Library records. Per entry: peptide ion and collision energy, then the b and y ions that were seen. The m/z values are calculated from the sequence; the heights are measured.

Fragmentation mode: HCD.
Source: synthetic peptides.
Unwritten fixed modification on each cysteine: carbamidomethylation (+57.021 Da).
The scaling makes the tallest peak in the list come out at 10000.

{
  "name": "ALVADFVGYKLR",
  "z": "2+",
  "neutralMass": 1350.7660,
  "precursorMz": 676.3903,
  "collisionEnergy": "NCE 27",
  "peaks": [[175.119,795,"y1"],[185.128,6421,"b2"],[284.197,4180,"b3"],[288.203,543,"y2"],[355.234,986,"b4"],[368.229,57,"y6²⁺"],[416.298,750,"y3"],[441.763,916,"y7²⁺"],[470.261,1030,"b5"],[499.277,1060,"y8²⁺"],[534.795,4304,"y9²⁺"],[579.361,872,"y4"],[584.330,9927,"y10²⁺"],[589.334,353,"b11²⁺"],[617.329,1285,"b6"],[636.383,6177,"y5"],[640.872,1510,"y11²⁺"],[716.398,347,"b7"],[735.451,3662,"y6"],[773.419,82,"b8"],[882.520,4473,"y7"],[936.483,194,"b9"],[997.547,6084,"y8"],[1068.584,10000,"y9"],[1167.652,4038,"y10"],[1177.662,324,"b11"]]
}

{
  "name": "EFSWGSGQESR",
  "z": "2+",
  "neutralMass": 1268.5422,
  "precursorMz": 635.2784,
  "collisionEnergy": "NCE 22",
  "peaks": [[175.119,259,"y1"],[262.151,732,"y2"],[277.118,1665,"b2"],[364.150,1238,"b3"],[391.194,731,"y3"],[453.707,1736,"y8²⁺"],[497.223,2135,"y9²⁺"],[519.252,392,"y4"],[550.230,226,"b4"],[570.757,426,"y10²⁺"],[576.274,2169,"y5"],[607.251,201,"b5"],[663.306,2473,"y6"],[694.283,129,"b6"],[720.327,10000,"y7"],[906.406,2683,"y8"],[993.438,4163,"y9"],[1008.406,61,"b9"],[1095.438,31,"b10"]]
}

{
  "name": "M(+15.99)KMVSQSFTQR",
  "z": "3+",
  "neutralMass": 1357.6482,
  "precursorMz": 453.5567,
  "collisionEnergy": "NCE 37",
  "peaks": [[175.119,6147,"y1"],[276.138,2981,"b2"],[303.178,2725,"y2"],[404.225,10000,"y3"],[407.178,3394,"b3"],[506.247,1757,"b4"],[551.294,5239,"y4"],[593.279,707,"b5"],[638.326,7935,"y5"],[721.337,154,"b6"],[766.384,400,"y6"],[853.416,231,"y7"]]
}

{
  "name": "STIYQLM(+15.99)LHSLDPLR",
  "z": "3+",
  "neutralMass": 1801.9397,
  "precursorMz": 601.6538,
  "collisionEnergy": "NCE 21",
  "peaks": [[175.119,166,"y1"],[189.087,3213,"b2"],[302.171,1409,"b3"],[385.256,2140,"y3"],[419.233,211,"y7²⁺"],[465.234,600,"b4"],[475.775,199,"y8²⁺"],[500.283,321,"y4"],[549.292,1039,"y9²⁺"],[593.293,213,"b5"],[605.834,2507,"y10²⁺"],[613.367,113,"y5"],[652.339,61,"b11²⁺"],[669.864,3279,"y11²⁺"],[700.399,385,"y6"],[706.377,143,"b6"],[709.853,121,"b12²⁺"],[751.395,10000,"y12²⁺"],[807.937,3894,"y13²⁺"],[837.458,245,"y7"],[858.461,56,"y14²⁺"],[950.542,80,"y8"],[1097.577,31,"y9"],[1210.661,52,"y10"]]
}

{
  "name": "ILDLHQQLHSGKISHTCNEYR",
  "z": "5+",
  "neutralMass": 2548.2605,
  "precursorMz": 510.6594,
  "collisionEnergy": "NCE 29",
  "peaks": [[175.119,5767,"y1"],[227.175,5205,"b2"],[338.182,6514,"y2"],[421.677,2729,"y6²⁺"],[467.225,1595,"y3"],[530.248,4885,"y13³⁺"],[581.268,7373,"y4"],[590.264,3059,"y9²⁺"],[653.315,6694,"y16³⁺"],[654.312,5161,"y10²⁺"],[682.822,4106,"y11²⁺"],[699.001,10000,"y17³⁺"],[726.338,7939,"y12²⁺"],[794.868,3176,"y13²⁺"]]
}